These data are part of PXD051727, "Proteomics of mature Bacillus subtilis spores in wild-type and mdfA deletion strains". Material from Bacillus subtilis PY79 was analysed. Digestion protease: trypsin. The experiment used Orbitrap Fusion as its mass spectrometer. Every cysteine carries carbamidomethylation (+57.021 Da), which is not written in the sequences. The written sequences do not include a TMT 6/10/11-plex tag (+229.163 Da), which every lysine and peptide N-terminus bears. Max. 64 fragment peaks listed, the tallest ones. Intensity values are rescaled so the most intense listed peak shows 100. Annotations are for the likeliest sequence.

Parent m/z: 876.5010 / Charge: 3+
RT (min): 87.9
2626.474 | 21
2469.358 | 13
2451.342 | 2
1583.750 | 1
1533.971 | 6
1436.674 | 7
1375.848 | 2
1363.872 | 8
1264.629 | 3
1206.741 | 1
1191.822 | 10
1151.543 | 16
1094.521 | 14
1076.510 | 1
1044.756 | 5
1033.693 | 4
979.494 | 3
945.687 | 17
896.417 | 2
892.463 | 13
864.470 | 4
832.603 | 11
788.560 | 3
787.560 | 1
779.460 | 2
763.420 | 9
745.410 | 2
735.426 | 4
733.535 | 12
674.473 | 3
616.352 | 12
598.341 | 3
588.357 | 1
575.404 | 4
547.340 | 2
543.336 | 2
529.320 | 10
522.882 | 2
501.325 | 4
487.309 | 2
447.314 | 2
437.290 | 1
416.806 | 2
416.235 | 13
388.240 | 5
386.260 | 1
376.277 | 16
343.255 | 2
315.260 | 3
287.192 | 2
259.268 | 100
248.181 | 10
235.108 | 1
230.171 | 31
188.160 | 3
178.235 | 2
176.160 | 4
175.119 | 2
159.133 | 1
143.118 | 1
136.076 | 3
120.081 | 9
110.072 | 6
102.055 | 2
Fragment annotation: 376.277 is y1; 733.535 is y2; 832.603 is y3; 416.806 is y3++; 945.687 is y4; 1044.756 is y5; 522.882 is y5++; 1191.822 is y6; 1363.872 is y8; 1533.971 is y10; 287.192 is b1; 416.235 is b2; 529.320 is b3; 616.352 is b4; 763.420 is b5; 892.463 is b6; 979.494 is b7; 1094.521 is b8; 1151.543 is b9; 1264.629 is b10; 1436.674 is b12; 1583.750 is b13; 598.341 is b4-H2O; 745.410 is b5-H2O; 1076.510 is b8-H2O; 388.240 is a2; 501.325 is a3; 588.357 is a4; 735.426 is a5; 864.470 is a6; 235.108 is internal-SF; 102.055 is immonium E; 120.081 is immonium F; 230.171 is cleaved tag
Shortlist:
1. GEISFESDGIGDFVIVKK (confidence 0.99)
PTMs: only the fixed ones
Elemental formula: C112[13C]12H198N23[15N]3O35
Precursor mass error: -0.6 ppm
Share of listed intensity explained: 56%
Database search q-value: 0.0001
Source protein: Glutamate--tRNA ligase (gltX, P22250)
Protein's organism: Bacillus subtilis
Residues the ladder does not order: G11-D12